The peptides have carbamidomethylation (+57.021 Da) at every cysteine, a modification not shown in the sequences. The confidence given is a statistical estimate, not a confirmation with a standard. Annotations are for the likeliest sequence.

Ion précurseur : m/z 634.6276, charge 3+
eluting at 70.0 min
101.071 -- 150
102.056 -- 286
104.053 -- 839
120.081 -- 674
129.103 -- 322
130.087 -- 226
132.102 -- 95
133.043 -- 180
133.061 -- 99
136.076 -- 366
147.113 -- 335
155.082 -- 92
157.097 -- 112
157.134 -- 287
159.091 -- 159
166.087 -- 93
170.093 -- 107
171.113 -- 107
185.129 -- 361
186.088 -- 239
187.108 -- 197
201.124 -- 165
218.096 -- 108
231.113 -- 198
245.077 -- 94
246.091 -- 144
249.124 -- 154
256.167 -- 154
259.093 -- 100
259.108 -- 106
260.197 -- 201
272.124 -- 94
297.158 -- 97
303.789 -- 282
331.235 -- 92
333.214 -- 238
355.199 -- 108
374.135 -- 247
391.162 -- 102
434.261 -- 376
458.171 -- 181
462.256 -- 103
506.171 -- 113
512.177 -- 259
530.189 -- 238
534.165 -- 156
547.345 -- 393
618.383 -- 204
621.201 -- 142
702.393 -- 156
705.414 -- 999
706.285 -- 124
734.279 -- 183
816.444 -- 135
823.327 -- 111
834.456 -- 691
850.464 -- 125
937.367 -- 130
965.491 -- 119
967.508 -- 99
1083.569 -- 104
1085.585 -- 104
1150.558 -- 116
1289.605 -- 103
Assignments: 147.113 (y1 +K); 333.214 (y3 +SV); 434.261 (y4 +T); 547.345 (y5 +I); 618.383 (y6 +A); 705.414 (y7 +S); 834.456 (y8 +E); 965.491 (y9 +M); 823.327 (b7); 937.367 (b8 +N); 129.103 (y1-H2O); 130.087 (y1-NH3); 816.444 (y8-H2O); 259.108 (b2-H2O); 374.135 (b3-H2O); 534.165 (b4-H2O); 621.201 (b5-H2O); 734.279 (b6-H2O); 102.056 (a1); 249.124 (a2); 157.134 (internal IA-CO); 185.129 (internal IA); 186.088 (internal AN); 187.108 (internal SV); 201.124 (internal SI); 218.096 (internal NM-CO); 246.091 (internal NM); 104.053 (imm. M); 120.081 (imm. F); 133.043 (imm. C(cam))
Proposed peptide: EFDCSIANMESAITSVK
Certainty: very high, 99%
Alternatives: none close
Precursor error: +3.3 ppm; Bond coverage: 9 of 16; Measured neutral mass: 1900.861 Da; Specificity: one end was not made by the enzyme; Order not shown by the fragments: E1-A7, S15-V16

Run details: The specimen is from Actinia fragacea. Conditions of this sample: extract: SDT buffer protein extract, trypsin digest. Enzymatic digestion was performed using trypsin. Fragmentation was carried out by HCD, with Q Exactive HF as the instrument.